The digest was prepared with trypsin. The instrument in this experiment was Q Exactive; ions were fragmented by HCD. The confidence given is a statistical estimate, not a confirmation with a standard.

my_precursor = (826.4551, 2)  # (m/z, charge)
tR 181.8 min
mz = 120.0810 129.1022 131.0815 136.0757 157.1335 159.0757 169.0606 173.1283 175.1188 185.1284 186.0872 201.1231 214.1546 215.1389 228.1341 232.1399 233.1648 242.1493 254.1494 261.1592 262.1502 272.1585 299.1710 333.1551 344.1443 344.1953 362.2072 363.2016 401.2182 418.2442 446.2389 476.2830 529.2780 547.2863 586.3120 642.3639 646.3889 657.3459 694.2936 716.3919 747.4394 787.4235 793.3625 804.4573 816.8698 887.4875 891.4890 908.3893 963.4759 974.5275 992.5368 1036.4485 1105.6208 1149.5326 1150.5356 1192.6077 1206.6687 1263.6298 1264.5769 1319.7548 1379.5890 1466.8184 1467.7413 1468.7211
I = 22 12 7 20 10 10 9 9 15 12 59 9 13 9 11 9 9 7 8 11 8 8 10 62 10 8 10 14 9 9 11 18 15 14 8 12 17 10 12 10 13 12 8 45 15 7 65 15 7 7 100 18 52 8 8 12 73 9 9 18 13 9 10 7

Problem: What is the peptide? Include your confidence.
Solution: GQFLTLTSGTGILTSR
Conf.: very high, 99%

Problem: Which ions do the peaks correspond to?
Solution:
mz,ion
175.1188,y1
262.1502,y2
363.2016,y3
476.2830,y4
646.3889,y6
747.4394,y7
804.4573,y8
891.4890,y9
992.5368,y10
1105.6208,y11
1206.6687,y12
1319.7548,y13
1466.8184,y14
186.0872,b2
333.1551,b3
446.2389,b4
547.2863,b5
787.4235,y8-17
974.5275,y10-18
169.0606,b2-17
529.2780,b5-18
642.3639,b6-18
418.2442,a4
131.0815,int. GT-28
159.0757,int. GT
215.1389,int. LT
233.1648,int. FL-28
254.1494,int. TGI-18
261.1592,int. FL
272.1585,int. TGI
344.1953,int. FLT-18
362.2072,int. FLT
120.0810,imm F